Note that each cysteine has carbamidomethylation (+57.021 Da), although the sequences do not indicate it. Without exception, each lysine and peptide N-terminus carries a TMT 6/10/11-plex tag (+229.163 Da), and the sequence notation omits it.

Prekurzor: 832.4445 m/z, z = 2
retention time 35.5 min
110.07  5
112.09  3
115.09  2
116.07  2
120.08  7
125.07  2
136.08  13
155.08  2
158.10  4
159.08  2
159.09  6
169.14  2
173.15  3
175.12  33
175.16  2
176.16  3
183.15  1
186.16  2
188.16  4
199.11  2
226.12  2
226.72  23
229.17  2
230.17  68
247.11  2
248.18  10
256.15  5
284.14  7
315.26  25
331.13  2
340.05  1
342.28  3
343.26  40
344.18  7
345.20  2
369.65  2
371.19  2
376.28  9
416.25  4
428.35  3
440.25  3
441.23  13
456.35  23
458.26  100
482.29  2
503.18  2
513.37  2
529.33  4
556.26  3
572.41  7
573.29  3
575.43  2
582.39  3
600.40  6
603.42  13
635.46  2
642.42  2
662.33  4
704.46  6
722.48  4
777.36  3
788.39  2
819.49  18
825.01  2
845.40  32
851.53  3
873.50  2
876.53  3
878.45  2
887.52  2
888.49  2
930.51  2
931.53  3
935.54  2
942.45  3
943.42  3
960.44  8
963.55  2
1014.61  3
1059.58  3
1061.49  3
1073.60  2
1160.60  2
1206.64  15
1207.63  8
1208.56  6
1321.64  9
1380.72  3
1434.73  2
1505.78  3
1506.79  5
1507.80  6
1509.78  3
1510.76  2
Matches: {"IIFTNGSEDPWR": "near certain"}
Modified residues: only the fixed ones
Molecular formula: C73[13C]4H115N18[15N]O22
Calculated mass: 1662.8569 Da
Precursor error: +10.6 ppm
Intensity explained: 61%
Bonds covered: 7 of 11
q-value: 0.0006
Order not fixed by the main ion series: N5-E8, P10-W11
Ion assignments:
immonium R-NH3 112.09
immonium F 120.08
y1-NH3+ 158.10
immonium W 159.09
y1+ 175.12
cleaved tag 230.17
internal-PW-CO 256.15
internal-PW 284.14
a1+ 315.26
b1+ 343.26
y2-NH3+ 344.18
a2+ 428.35
y3-H2O+ 440.25
y3-NH3+ 441.23
b2+ 456.35
y3+ 458.26
y4-NH3+ 556.26
y4+ 573.29
b3+ 603.42
b4+ 704.46
y8+ 960.44
y9+ 1061.49
b8-H2O+ 1073.60
b9+ 1206.64
b9+ 13C 1207.63
y10+ 1208.56
y11+ 1321.64
Another precursor seems to contribute: LIGSPPGYVGYTEGGQLTEAVR (3+, m/z 831.79): b3+ 513.37, b4+ 600.40, b7+ 851.53, y8+ 873.50, y9+ 930.51, b8+ 1014.61, y10+ 1059.58, y11+ 1160.60

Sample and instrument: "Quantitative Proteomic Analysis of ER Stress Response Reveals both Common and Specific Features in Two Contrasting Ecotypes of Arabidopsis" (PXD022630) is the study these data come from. This one is from Arabidopsis thaliana. Sample conditions: material: whole seedlings. Proteolysis: trypsin. Precursors were fragmented using HCD; instrument: Q Exactive.